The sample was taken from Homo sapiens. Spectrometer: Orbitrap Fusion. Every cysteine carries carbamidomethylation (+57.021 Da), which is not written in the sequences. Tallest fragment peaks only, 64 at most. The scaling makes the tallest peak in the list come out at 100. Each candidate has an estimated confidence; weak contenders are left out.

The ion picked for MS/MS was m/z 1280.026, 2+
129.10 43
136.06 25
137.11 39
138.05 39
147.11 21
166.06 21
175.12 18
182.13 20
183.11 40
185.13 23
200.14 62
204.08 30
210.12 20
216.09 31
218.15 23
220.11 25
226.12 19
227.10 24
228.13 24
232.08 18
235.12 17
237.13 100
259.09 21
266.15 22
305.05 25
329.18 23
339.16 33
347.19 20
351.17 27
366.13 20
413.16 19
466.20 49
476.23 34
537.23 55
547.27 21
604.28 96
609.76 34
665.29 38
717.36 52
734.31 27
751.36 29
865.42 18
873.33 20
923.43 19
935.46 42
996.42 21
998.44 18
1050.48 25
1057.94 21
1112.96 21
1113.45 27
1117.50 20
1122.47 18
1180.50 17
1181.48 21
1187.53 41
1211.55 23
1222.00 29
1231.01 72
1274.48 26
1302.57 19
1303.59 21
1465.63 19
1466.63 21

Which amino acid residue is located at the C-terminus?
Lysine, written K.

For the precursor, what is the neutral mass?
Applying (m/z − 1.00728) × 2 yields 2558.037 Da.

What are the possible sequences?
1) VHNDAQS(+79.97)FDYDHDAFLGAEEAK - very high, 99%

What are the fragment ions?
147.11 y(1), 218.15 y(2), 347.19 y(3), 476.23 y(4), 547.27 y(5), 604.28 y(6), 717.36 y(7), 935.46 y(9), 1050.48 y(10), 1187.53 y(11), 1302.57 y(12), 1465.63 y(13), 237.13 b(2), 351.17 b(3), 466.20 b(4), 537.23 b(5), 665.29 b(6), 129.10 y(1)-H2O, 200.14 y(2)-H2O, 329.18 y(3)-H2O, 998.44 y(18)-H3PO4++, 1112.96 y(20)-H3PO4++, 1181.48 y(21)-H3PO4++, 734.31 b(7)-H3PO4, 996.42 b(9)-H3PO4, 1274.48 b(11)-H3PO4, 1057.94 b(19)-H3PO4++, 1122.47 b(20)-H3PO4++, 1231.01 p-H3PO4++, 259.09 int(EE), 1113.45 y(20)-H3PO4++ M+1, 1303.59 y(12) M+1, 1466.63 y(13) M+1

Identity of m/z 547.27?
What appears at m/z 547.27 is y(5), namely the last 5 residues (AEEAK), charge 1+.

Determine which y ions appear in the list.
y1, y2, y3, y4, y5, y6, y7, y9, y10, y11, y12 and y13.

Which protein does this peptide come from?
Calumenin (CALU, O43852), residues 38 to 59.